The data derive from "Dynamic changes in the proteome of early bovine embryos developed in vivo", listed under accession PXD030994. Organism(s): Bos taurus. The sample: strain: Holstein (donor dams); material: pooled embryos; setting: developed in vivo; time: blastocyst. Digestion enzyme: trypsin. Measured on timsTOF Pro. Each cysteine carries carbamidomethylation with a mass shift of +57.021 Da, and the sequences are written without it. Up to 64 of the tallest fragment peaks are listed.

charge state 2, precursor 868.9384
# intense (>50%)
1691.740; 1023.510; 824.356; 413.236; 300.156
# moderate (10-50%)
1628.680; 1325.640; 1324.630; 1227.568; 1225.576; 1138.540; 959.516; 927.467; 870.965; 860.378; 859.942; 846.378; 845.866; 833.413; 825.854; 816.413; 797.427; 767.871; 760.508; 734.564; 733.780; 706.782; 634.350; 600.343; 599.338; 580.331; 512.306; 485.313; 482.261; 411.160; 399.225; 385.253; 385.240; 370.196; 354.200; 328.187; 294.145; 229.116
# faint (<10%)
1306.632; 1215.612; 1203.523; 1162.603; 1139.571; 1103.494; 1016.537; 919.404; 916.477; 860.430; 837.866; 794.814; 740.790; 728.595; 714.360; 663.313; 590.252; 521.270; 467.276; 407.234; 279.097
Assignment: ALDLVSDPEYINLM(ox)K [99%]
Precursor mass error: -4.6 ppm | Backbone bonds with an ion: 11 of 14 | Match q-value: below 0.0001 | From protein: Ubiquitin carboxyl-terminal hydrolase MINDY-3 (MINDY3, Q0IIH8) | Position in protein: 334-348 | Taxon: Bos taurus | Stretches of unproven order: L2-D3, P8-E9, M14-K15
Fragment ions: y2 +M(ox)K = 294.145 | y3 +L = 407.234 | y4 +N = 521.270 | y5 +I = 634.350 | y6 +Y = 797.427 | y8 +PE = 1023.510 | y9 +D = 1138.540 | y10 +S = 1225.576 | y11 +V = 1324.630 | y14 2+ +LDL = 833.413 | b3 +ALD = 300.156 | b4 +L = 413.236 | b5 +V = 512.306 | b6 +S = 599.338 | b7 +D = 714.360 | y8-CH4SO = 959.516 | y11-H2O = 1306.632 | y13-H2O 2+ = 767.871 | a4 = 385.240 | precursor-H2O 2+ = 859.942 | precursor-NH3 2+ = 860.430 | int(DLV) = 328.187 | y11 iso1 = 1325.640